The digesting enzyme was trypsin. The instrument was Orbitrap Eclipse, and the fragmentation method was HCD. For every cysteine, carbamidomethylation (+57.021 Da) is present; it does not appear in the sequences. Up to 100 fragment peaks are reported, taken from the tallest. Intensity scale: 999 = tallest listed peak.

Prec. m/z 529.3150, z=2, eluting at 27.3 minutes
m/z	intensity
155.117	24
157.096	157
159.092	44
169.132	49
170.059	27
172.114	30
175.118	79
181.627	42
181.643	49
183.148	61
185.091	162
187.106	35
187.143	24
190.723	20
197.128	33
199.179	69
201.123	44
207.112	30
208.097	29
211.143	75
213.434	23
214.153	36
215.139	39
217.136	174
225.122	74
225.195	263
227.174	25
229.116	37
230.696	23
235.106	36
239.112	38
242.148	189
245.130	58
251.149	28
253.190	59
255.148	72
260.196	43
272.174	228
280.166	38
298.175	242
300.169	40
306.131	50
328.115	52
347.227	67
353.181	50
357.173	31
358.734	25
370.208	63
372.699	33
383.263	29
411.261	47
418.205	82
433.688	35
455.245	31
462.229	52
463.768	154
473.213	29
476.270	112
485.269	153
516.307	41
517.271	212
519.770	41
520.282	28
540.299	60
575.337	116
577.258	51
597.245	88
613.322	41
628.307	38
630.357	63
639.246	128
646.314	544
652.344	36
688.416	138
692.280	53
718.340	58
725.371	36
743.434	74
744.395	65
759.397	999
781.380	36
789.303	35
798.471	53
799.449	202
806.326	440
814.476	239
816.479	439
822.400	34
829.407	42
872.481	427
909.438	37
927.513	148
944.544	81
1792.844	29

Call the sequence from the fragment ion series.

Precursor record: m/z 529.3150 | charge 2+ | neutral mass 1056.615 Da.

y series read C-terminus first; origin at water plus a proton (19.018):
y2 260.196: +241.178 = a gap consistent with K + L/I
y3 347.227: +87.031 = S
y4 476.270: +129.043 = E
y5 575.337: +99.067 = V
y6 688.416: +113.079 = L/I
y7 816.479: +128.063 = Q
y8 944.544: +128.065 = Q
MH+ - last y ion: 113.08 = L/I

Series: b; read from: N-terminus; start: a proton (1.007):
b2 242.148: +241.141 = a gap consistent with L/I + Q
b3 370.208: +128.060 = Q

Reading, N- to C-terminus: LQQLVES{241.178} (unresolved stretches are given as masses). L stands for leucine or isoleucine, which have the same mass.

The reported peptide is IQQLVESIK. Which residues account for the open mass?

241.178 = IK (calculated 241.179)
The peptide's calculated mass is 1056.618 Da.

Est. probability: 99%
Fragment matches: 260.196 is y2 | 347.227 is y3 | 476.270 is y4 | 575.337 is y5 | 688.416 is y6 | 816.479 is y7 | 944.544 is y8 | 242.148 is b2 | 370.208 is b3 | 798.471 is y7-H2O | 799.449 is y7-NH3 | 927.513 is y8-NH3 | 463.768 is y8-H2O^2 | 225.122 is b2-NH3 | 353.181 is b3-NH3 | 214.153 is a2
Probable co-eluting peptide: SPLLEVQDR/2 at m/z 528.79, with 175.118 is y1 | 185.091 is b2 | 298.175 is b3 | 411.261 is b4 | 418.205 is y3 | 517.271 is y4 | 540.299 is b5 | 646.314 is y5 | 759.397 is y6 | 872.481 is y7